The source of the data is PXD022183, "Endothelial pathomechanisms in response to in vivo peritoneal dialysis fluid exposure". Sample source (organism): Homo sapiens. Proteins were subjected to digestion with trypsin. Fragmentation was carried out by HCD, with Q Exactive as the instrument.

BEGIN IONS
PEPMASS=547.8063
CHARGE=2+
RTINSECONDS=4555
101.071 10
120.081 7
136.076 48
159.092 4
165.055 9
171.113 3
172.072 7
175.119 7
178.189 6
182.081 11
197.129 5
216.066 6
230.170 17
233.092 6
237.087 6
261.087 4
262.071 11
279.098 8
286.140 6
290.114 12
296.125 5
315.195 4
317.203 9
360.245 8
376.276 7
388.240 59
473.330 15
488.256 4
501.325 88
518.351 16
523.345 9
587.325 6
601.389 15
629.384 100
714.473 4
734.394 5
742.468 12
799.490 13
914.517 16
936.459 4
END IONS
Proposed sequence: (tmt)-SAIQLGNY (prob. 0.99)
PTMs: a TMT 6/10/11-plex tag on the N-terminus
Chemical formula: C46[13C]4H80N11[15N]O15
Theoretical neutral mass: 1093.5971 Da
Error: +0.9 ppm
Matched intensity: 73%
Source protein: Decorin (DCN, P07585)
Location: 351-358
Specificity: one end was not made by the enzyme
Residues whose order the peaks leave open: none
Interpreted peaks: 182.081 = y(1) | 296.125 = y(2) | 317.203 = b(1) | 388.240 = b(2) | 501.325 = b(3) | 629.384 = b(4) | 742.468 = b(5) | 799.490 = b(6) | 279.098 = y(2)-NH3 | 360.245 = a(2) | 473.330 = a(3) | 601.389 = a(4) | 714.473 = a(5) | 171.113 = internal-LG | 172.072 = internal-GN | 101.071 = imm Q | 136.076 = imm Y | 230.170 = intact tag